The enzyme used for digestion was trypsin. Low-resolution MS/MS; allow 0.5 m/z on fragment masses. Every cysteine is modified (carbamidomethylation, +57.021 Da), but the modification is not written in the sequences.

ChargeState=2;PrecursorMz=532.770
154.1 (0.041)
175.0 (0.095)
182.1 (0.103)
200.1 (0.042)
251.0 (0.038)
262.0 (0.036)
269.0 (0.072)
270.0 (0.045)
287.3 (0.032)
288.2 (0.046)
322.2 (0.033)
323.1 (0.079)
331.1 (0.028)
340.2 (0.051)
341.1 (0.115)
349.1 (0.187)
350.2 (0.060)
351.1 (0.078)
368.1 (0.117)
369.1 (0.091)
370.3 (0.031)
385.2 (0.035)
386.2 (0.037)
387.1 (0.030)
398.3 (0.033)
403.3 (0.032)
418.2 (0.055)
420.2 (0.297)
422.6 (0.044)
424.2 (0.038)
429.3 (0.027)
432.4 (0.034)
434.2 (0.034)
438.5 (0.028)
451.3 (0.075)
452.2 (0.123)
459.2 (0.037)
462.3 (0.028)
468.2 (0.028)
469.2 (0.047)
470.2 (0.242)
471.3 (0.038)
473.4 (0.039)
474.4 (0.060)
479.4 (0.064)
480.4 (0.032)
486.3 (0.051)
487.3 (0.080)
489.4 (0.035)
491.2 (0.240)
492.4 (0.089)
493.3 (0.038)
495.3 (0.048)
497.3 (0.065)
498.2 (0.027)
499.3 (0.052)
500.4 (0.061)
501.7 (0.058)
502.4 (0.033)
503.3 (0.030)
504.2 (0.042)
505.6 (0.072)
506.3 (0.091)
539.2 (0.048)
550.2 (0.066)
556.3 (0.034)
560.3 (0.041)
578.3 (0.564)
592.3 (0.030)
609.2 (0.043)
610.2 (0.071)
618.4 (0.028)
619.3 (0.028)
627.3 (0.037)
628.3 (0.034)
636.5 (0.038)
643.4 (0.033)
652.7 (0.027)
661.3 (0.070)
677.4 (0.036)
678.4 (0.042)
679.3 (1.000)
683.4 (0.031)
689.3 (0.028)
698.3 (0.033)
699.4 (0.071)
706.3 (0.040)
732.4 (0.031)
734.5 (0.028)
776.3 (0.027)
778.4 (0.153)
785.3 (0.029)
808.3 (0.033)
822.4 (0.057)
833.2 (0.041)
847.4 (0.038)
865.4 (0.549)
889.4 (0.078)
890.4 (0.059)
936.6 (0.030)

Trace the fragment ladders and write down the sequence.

The precursor at m/z 532.770, charge 2+, has a neutral mass of 1063.525 Da.

y series, reading in from the C-terminus, initial value water plus a proton (19.018):
y1 175.0: +156.0 = R
y2 262.0: +87.0 = S
y3 349.1: +87.1 = S
y4 420.2: +71.1 = A
y5 491.2: +71.0 = A
y6 578.3: +87.1 = S
y7 679.3: +101.0 = T
y8 778.4: +99.1 = V
y9 865.4: +87.0 = S
Step from the last y ion to MH+: 199.1 = maybe A + K/Q; order not shown

Stepping through the b ions from the N-terminus, beginning from a proton (1.007):
b2 200.1: +199.1 = maybe A + K/Q; order not shown
b(n) 386.2: +186.1 = maybe W, or A + D, or E + G, or S + V; order not shown
b(n) 487.3: +101.1 = T

From these steps alone: {199.1}SVTSAASSR.

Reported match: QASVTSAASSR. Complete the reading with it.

199.1: QA, 199.096 by calculation
Total: 1063.526 Da calculated, 1063.525 Da from the precursor.

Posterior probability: 0.99
Peak annotations: 679.3: y7 | 578.3: y6 | 865.4: y9 | 420.2: y4 | 470.2: b5-NH3 | 491.2: y5 | 349.1: y3 | 778.4: y8 | 368.1: b4-H2O | 182.1: b2-H2O | 175.0: y1 | 492.4: y5 M+1 | 487.3: b5 | 661.3: y7-H2O | 350.2: y3 M+1 | 469.2: b5-H2O | 200.1: b2 | 560.3: y6-H2O | 471.3: b5-NH3 M+1 | 847.4: y9-H2O | 386.2: b4 | 627.3: b7-H2O | 262.0: y2 | 556.3: b6-H2O | 785.3: b9-H2O